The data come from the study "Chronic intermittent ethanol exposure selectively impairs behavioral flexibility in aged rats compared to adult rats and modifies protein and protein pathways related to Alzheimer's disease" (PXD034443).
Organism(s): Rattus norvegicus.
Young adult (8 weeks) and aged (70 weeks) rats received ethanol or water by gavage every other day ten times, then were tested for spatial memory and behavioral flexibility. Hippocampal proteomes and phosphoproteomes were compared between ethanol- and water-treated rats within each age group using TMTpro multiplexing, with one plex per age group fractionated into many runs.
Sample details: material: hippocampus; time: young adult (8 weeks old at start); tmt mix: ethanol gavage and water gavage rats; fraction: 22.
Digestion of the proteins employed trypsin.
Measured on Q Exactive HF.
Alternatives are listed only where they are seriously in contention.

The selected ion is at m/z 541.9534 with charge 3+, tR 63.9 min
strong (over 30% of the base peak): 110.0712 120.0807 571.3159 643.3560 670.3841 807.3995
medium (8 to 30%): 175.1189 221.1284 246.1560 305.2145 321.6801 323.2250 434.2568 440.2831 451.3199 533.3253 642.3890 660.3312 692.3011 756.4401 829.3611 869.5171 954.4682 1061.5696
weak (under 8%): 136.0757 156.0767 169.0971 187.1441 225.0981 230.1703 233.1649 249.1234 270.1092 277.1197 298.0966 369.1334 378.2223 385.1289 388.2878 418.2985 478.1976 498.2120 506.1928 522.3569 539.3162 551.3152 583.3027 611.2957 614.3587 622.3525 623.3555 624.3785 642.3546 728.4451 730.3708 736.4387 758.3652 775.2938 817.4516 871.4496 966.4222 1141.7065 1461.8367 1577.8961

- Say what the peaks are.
  110.07 is immonium H; 120.08 is immonium F; 175.12 is y1; 246.16 is y2; 249.12 is int(FE-CO); 277.12 is int(FE); 305.21 is intact tag; 418.30 is b1; 533.33 is b2; 642.39 is a3; 660.33 is y6; 670.38 is b3; 807.40 is y7; 817.45 is b4; 954.47 is y8

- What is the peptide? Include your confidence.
  [TMTpro]-LN[Deamidated]HFFEGVEAR (0.99)